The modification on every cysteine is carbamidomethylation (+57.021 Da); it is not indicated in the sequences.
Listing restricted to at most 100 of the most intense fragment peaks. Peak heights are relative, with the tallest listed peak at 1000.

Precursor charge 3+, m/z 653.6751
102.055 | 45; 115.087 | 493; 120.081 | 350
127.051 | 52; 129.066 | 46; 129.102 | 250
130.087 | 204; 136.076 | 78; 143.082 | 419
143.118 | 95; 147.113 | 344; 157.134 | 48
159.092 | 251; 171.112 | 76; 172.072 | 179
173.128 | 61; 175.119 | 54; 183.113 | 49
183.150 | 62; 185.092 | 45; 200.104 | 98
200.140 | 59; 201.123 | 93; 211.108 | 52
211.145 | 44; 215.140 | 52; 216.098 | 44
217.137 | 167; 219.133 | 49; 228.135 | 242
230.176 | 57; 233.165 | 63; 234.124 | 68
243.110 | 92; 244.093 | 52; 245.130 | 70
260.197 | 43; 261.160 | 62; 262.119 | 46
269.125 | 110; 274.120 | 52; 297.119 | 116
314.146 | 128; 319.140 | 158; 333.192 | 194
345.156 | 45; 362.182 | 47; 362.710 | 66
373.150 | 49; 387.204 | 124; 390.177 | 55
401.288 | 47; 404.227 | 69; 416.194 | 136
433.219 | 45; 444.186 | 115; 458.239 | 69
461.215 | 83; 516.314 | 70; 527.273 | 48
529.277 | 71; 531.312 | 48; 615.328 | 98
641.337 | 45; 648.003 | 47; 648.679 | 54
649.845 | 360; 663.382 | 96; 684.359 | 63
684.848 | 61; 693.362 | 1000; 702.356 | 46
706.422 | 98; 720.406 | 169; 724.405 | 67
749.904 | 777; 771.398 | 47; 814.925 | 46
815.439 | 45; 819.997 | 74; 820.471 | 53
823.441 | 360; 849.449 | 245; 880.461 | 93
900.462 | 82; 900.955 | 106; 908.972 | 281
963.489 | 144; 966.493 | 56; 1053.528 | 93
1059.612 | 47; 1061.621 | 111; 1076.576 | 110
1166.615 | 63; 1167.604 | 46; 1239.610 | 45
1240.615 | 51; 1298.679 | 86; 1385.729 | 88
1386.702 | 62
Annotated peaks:
- 147.11: y1
- 333.19: y2
- 404.23: y3
- 615.33: y5
- 702.36: y6
- 815.44: y7
- 1298.68: y11
- 649.85: y11^2
- 1385.73: y12
- 693.36: y12^2
- 749.90: y13^2
- 823.44: y14^2
- 880.46: y15^2
- 908.97: y16^2
- 143.08: b2
- 200.10: b3
- 314.15: b4
- 461.22: b5
- 129.10: y1-H2O
- 130.09: y1-NH3
- 387.20: y3-NH3
- 641.34: y11-NH3^2
- 684.85: y12-NH3^2
- 814.93: y14-NH3^2
- 900.46: y16-NH3^2
- 297.12: b4-NH3
- 444.19: b5-NH3
- 115.09: a2
- 433.22: a5
- 648.00: precursor-NH3^3
- 129.07: int. AG
- 172.07: int. GN
- 173.13: int. IS-CO
- 183.11: int. IS-H2O
- 185.09: int. SP
- 201.12: int. IS
- 233.17: int. FI-CO
- 234.12: int. NF-CO
- 243.11: int. AGN
- 261.16: int. FI
- 262.12: int. NF
- 319.14: int. GNF
- 390.18: int. AGNF
- 102.06: Imm-E
- 120.08: Imm-F
- 159.09: Imm-W
Plausible peptides:
#1 AAGNFISPTERLSPNAWK - 99%
Molecular formula: C88H135N25O26; Monoisotopic mass: 1958.0010 Da; Intensity explained: 65%; Backbone bonds with an ion: 12 of 17; Protein's organism: Homo sapiens; Measured neutral mass: 1958.003 Da; Stretches of unproven order: P8-R11, P14-N15

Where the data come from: The sample derives from Homo sapiens. Sample conditions: method: Q Exactive, LC-MS/MS. How were the ions fragmented? By HCD.